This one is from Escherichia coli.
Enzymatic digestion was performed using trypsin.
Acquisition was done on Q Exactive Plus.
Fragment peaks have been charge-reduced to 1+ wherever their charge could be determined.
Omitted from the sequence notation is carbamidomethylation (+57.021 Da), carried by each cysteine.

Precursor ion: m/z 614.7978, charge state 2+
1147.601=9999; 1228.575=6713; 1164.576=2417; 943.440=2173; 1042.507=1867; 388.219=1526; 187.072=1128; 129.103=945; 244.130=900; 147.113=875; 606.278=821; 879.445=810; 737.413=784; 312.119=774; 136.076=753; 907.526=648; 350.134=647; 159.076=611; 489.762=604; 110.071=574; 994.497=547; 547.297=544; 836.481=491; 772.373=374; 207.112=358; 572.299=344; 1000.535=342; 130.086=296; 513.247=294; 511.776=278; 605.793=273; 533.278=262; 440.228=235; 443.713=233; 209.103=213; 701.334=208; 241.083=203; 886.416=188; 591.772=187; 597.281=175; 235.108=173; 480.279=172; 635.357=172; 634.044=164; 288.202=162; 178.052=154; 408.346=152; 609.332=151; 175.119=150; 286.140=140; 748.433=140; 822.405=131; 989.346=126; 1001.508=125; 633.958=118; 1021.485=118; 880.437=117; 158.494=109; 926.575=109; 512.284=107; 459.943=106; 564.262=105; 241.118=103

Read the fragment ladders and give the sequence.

With m/z 614.7978 and charge 2+, the precursor has a neutral mass of 1227.581 Da.

y ions, from the C-terminus, starting at water plus a proton (19.018):
y1 175.119: +156.101 = R
y2 288.202: +113.083 = L/I
y4 572.299: +284.097 = a gap that fits H + M(+15.99) (order open)
y5 701.334: +129.035 = E
y6 772.373: +71.039 = A
y7 886.416: +114.043 = N
y8 943.440: +57.024 = G
y9 1042.507: +99.067 = V
Intact peptide (MH+) less the final y ion: 186.08 = a gap that fits W, or A + D, or E + G, or S + V (order open)

Starting from a proton (1.007), the b series reads from the N-terminus:
b ion 187.072: +186.065 = a gap that fits W, or A + D, or E + G (order open)
b ion 286.140: +99.068 = V

From these steps alone: (186.065 Da)VGNAE(284.097 Da)LR. L stands for leucine or isoleucine, which have the same mass.

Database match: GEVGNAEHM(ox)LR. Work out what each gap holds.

186.065: GE, 186.064 by calculation
284.097: HM(ox), 284.094 by calculation
Calculated mass 1227.567 Da; observed 1227.581 Da.

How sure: 90%
Assigned peaks: [(175.119, "y1"), (288.202, "y2"), (572.299, "y4"), (701.334, "y5"), (772.373, "y6"), (886.416, "y7"), (443.713, "y7++"), (943.440, "y8"), (1042.507, "y9"), (187.072, "b2"), (286.140, "b3"), (879.445, "y8-CH4SO"), (513.247, "y9-NH3++"), (159.076, "a2"), (605.793, "precursor-H2O++"), (606.278, "precursor-NH3++"), (1228.575, "precursor"), (110.071, "imm. H")]